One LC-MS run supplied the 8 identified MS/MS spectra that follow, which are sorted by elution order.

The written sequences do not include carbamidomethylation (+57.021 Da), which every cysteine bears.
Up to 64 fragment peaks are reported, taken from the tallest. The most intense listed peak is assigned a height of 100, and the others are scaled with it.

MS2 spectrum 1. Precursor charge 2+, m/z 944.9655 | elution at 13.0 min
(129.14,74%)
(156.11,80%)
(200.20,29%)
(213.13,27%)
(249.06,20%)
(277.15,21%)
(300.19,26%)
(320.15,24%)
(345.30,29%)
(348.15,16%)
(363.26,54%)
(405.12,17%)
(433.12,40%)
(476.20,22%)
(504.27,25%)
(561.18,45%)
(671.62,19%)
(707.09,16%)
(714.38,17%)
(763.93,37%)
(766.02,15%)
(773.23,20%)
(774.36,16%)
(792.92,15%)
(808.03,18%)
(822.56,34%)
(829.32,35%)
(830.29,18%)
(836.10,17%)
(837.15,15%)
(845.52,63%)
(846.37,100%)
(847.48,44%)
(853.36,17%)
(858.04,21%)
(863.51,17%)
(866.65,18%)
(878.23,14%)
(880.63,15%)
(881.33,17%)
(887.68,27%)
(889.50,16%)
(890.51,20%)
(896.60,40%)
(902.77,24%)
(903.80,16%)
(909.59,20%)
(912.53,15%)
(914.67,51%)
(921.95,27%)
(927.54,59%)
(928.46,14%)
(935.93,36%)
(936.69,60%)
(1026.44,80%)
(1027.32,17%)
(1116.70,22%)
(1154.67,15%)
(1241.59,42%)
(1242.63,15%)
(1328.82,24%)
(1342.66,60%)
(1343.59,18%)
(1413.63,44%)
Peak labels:
| m/z | ion |
|---|---|
| 156.11 | y1 |
| 213.13 | y2 |
| 300.19 | y3 |
| 561.18 | y6 |
| 773.23 | y8 |
| 1026.44 | y10 |
| 1154.67 | y11 |
| 1241.59 | y12 |
| 1342.66 | y13 |
| 1413.63 | y14 |
| 763.93 | y15++ |
| 909.59 | y17++ |
| 200.20 | b2 |
| 363.26 | b3 |
| 476.20 | b4 |
| 863.51 | b8 |
| 1116.70 | b10 |
| 1328.82 | b12 |
| 345.30 | b3-H2O |
| 846.37 | b8-NH3 |
| 845.52 | b8-H2O or y16++ |
| 935.93 | p-H2O++ |
| 847.48 | b8-NH3 13C |
| 1027.32 | y10 13C |
| 1242.63 | y12 13C |
| 1343.59 | y13 13C |
Rank 1: AKYLATSQPRPDSSSSGH
Certainty: 99%
Other possibilities: none

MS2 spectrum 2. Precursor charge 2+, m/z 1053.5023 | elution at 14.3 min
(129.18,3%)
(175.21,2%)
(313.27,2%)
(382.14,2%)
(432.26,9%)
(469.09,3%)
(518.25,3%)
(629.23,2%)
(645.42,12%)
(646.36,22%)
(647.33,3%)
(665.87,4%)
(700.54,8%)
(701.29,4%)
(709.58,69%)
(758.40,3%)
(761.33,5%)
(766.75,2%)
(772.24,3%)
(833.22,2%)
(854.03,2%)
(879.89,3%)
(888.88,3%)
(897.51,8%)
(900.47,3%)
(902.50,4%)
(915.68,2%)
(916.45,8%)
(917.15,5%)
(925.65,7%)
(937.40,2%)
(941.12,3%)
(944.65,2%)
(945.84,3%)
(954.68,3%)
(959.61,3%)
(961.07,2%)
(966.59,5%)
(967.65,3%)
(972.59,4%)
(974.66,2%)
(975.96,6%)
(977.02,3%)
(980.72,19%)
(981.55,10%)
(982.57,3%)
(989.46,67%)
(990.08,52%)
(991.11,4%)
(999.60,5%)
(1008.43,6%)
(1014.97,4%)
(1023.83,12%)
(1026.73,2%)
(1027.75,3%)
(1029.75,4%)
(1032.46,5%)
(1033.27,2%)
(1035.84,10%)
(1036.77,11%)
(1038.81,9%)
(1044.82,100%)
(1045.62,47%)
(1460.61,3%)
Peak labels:
| m/z | ion |
|---|---|
| 646.36 | y5 |
| 761.33 | y6 |
| 665.87 | y12++ |
| 709.58 | y13++ |
| 854.03 | y16++ |
| 897.51 | y17++ |
| 941.12 | y18++ |
| 313.27 | b3 |
| 833.22 | b9 |
| 1460.61 | b15 |
| 980.72 | b19++ |
| 629.23 | y5-NH3 |
| 900.47 | y7-NH3 |
| 999.60 | y8-NH3 |
| 700.54 | y13-H2O++ |
| 382.14 | b4-H2O |
| 469.09 | b5-H2O |
| 1044.82 | p-H2O++ |
| 647.33 | y5 13C |
Rank 1: [-17.0265]-QNSSSSDSGGSIVRDSQRQK
Certainty: 99%
Other possibilities: none

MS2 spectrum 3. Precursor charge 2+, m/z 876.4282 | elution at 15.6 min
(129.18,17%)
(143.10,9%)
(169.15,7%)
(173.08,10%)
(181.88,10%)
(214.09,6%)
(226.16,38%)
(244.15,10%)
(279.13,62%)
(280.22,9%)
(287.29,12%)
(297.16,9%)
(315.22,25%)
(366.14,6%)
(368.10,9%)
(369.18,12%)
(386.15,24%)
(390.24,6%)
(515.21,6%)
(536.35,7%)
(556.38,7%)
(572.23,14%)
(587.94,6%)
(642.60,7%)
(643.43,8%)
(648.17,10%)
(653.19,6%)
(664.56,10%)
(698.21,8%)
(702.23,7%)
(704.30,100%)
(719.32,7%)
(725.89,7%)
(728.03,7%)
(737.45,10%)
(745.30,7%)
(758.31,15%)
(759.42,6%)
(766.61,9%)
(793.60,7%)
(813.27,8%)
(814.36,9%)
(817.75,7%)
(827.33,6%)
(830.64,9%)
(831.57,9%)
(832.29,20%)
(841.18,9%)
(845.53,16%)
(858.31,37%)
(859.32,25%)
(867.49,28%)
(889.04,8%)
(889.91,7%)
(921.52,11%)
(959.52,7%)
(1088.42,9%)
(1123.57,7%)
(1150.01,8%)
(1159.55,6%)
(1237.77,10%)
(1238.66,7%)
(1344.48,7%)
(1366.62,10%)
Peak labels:
| m/z | ion |
|---|---|
| 279.13 | y2 |
| 536.35 | y4 |
| 921.52 | y8 |
| 1123.57 | y10 |
| 1237.77 | y11 |
| 1366.62 | y12 |
| 719.32 | y13++ |
| 841.18 | y16++ |
| 173.08 | b2 |
| 244.15 | b3 |
| 315.22 | b4 |
| 386.15 | b5 |
| 515.21 | b6 |
| 1088.42 | b12 |
| 737.45 | b15++ |
| 390.24 | y3-H2O |
| 226.16 | b3-H2O |
| 297.16 | b4-H2O |
| 368.10 | b5-H2O |
| 369.18 | b5-NH3 |
| 698.21 | b8-H2O |
| 813.27 | b9-H2O |
| 814.36 | b9-NH3 |
| 867.49 | p-H2O++ |
| 1238.66 | y11 13C |
Rank 1: ATAAAENSDGSIKKEPY
Certainty: 99%
Other possibilities: none

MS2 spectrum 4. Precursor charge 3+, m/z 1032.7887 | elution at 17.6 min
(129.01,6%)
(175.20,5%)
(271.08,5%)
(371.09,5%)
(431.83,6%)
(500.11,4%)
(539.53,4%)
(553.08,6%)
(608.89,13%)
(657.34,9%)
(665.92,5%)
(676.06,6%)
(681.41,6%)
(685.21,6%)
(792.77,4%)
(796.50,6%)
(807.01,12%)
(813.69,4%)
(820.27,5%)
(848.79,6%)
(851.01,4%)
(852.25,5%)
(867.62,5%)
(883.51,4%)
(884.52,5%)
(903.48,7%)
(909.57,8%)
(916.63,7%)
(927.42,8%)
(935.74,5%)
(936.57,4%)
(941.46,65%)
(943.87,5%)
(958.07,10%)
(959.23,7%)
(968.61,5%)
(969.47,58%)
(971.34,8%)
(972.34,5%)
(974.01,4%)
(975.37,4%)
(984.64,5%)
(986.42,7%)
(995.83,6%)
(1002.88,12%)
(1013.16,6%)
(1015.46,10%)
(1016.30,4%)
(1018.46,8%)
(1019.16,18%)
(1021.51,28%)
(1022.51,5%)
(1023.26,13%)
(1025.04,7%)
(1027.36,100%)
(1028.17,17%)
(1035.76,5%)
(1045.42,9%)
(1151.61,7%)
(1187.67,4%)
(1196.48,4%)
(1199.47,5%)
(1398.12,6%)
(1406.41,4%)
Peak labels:
| m/z | ion |
|---|---|
| 175.20 | y1 |
| 553.08 | y4 |
| 681.41 | y5 |
| 1045.42 | y8 |
| 884.52 | y16++ |
| 608.89 | b10++ |
| 807.01 | b14++ |
| 958.07 | b18++ |
| 1151.61 | b21++ |
Rank 1: CDNCRRPGAELGPEGSTGHSYNQYSQR
Certainty: 99%
Other possibilities: none

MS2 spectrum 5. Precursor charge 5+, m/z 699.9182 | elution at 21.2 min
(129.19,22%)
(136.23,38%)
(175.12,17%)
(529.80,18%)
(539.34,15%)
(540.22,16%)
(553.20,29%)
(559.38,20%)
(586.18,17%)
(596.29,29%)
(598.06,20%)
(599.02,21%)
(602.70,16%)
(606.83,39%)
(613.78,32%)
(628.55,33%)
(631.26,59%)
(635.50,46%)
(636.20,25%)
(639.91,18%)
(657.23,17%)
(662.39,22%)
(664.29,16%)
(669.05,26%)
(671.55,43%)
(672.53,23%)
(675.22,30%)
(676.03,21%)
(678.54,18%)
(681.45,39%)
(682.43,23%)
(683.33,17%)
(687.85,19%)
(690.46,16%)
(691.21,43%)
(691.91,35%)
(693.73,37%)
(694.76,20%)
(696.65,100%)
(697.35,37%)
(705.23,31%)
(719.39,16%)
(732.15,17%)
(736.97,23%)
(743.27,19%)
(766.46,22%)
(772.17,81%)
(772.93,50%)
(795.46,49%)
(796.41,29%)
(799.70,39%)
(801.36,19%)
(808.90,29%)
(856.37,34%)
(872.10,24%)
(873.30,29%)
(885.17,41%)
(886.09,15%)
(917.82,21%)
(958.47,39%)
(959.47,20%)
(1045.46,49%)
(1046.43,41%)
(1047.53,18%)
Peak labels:
| m/z | ion |
|---|---|
| 175.12 | y1 |
| 681.45 | y5 |
| 795.46 | y6 |
| 958.47 | y7 |
| 1045.46 | y8 |
| 856.37 | y15++ |
| 675.22 | b5 |
| 631.26 | b9++ |
| 596.29 | b15+++ |
| 628.55 | b16+++ |
| 671.55 | b17+++ |
| 690.46 | b18+++ |
| 664.29 | y5-NH3 |
| 657.23 | b5-H2O |
| 553.20 | y4 or b8++ |
| 696.65 | p-H2O^5 |
| 136.23 | Imm-Y |
| 682.43 | y5 13C |
| 796.41 | y6 13C |
| 959.47 | y7 13C |
| 1046.43 | y8 13C |
Rank 1: GWRCDNCRRPGAELGPEGSTGHSYNQYSQR
Certainty: 99%
Other possibilities: none

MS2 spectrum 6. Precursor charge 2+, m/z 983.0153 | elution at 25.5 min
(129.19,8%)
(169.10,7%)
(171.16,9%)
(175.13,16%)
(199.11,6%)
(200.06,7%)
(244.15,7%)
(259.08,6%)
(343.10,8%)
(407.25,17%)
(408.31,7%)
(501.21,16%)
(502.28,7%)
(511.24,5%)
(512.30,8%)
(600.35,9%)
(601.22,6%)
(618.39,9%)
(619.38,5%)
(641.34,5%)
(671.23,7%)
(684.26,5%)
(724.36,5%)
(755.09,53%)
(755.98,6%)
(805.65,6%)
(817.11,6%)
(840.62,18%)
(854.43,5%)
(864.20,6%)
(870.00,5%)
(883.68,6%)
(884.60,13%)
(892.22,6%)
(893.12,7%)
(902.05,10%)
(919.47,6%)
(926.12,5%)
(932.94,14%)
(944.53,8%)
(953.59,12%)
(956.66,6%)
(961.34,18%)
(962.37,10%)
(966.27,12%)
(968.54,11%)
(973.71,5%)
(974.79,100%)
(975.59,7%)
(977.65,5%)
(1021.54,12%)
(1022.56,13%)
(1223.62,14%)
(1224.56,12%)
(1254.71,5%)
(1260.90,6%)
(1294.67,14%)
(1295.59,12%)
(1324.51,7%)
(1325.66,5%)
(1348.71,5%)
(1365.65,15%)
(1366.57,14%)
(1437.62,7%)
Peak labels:
| m/z | ion |
|---|---|
| 175.13 | y1 |
| 618.39 | y6 |
| 1324.51 | y12 |
| 805.65 | y14++ |
| 512.30 | b4 |
| 641.34 | b5 |
| 840.62 | b7 |
| 968.54 | b8 |
| 259.08 | y2-NH3 |
| 600.35 | y6-H2O |
| 1325.66 | y12 13C |
Rank 1: KLNREAQQYSEALASTR
Certainty: 90%
Other possibilities: none

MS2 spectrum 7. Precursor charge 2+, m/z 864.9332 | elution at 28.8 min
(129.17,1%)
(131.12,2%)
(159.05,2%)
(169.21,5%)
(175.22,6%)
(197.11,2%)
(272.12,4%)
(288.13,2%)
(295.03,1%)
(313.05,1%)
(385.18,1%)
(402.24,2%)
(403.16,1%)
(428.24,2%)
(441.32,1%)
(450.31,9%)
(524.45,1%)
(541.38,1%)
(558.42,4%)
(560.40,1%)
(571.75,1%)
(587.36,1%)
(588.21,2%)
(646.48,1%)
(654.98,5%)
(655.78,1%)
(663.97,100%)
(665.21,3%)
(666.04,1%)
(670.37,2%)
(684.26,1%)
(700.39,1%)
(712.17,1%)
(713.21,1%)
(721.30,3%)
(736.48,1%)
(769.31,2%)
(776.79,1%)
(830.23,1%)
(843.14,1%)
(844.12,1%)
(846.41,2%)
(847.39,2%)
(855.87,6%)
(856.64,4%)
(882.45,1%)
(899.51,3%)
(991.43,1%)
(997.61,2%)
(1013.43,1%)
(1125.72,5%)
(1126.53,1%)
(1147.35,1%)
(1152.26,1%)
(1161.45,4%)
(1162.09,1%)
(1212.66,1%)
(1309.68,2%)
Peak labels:
| m/z | ion |
|---|---|
| 175.22 | y1 |
| 558.42 | y4 |
| 899.51 | y7 |
| 450.31 | y7++ |
| 663.97 | y11++ |
| 997.61 | y8-NH3 |
| 1125.72 | y9-NH3 |
| 654.98 | y11-H2O++ |
| 855.87 | p-H2O++ |
| 1126.53 | y9-NH3 13C |
Rank 1: SAEDPSQDIVERNIR
Certainty: 99%
Other possibilities: none

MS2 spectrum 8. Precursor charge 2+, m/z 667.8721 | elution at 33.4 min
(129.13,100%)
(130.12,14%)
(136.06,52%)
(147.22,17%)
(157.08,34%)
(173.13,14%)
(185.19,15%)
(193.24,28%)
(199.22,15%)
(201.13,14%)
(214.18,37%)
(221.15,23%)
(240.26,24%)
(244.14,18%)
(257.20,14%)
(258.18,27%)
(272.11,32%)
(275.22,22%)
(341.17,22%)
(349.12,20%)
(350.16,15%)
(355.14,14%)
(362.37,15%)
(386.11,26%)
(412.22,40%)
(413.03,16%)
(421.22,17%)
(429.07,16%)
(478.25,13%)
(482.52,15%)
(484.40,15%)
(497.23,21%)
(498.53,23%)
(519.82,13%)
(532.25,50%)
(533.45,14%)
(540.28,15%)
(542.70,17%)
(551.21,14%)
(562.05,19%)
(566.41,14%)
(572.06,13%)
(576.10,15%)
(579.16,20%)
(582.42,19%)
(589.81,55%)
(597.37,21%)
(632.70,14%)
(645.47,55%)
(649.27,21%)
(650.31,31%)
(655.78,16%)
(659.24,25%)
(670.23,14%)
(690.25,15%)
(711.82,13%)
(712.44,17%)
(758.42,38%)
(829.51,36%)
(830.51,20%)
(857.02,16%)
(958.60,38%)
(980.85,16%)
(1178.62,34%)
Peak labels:
| m/z | ion |
|---|---|
| 147.22 | y1 |
| 275.22 | y2 |
| 532.25 | y4 |
| 645.47 | y5 |
| 758.42 | y6 |
| 829.51 | y7 |
| 958.60 | y8 |
| 1178.62 | y10 |
| 589.81 | y10++ |
| 157.08 | b2 |
| 214.18 | b3 |
| 690.25 | b7 |
| 257.20 | y2-H2O |
| 258.18 | y2-NH3 |
| 129.13 | a2 |
| 349.12 | a4 |
| 478.25 | a5 |
| 136.06 | Imm-Y |
| 830.51 | y7 13C |
Rank 1: GVGYEAILKEQK
Certainty: 99%
Other possibilities: none

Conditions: The sample was taken from Sus scrofa domesticus. Extracellular vesicles isolated by differential ultracentrifugation and 0.22 µm filtration; lysed in 8 M urea, trypsin digested; nano-LC C18 75 min gradient on UltiMate 3000 coupled to Orbitrap Fusion Lumos, positive mode, data-dependent acquisition. Recorded for this sample: strain: Duroc; material: seminal plasma extracellular vesicles; method: nano-LC C18, Orbitrap Fusion Lumos, positive mode, data-dependent acquisition. Cleaved with trypsin. The fragments were produced by HCD. MS2 resolution: low (0.5 m/z tolerance).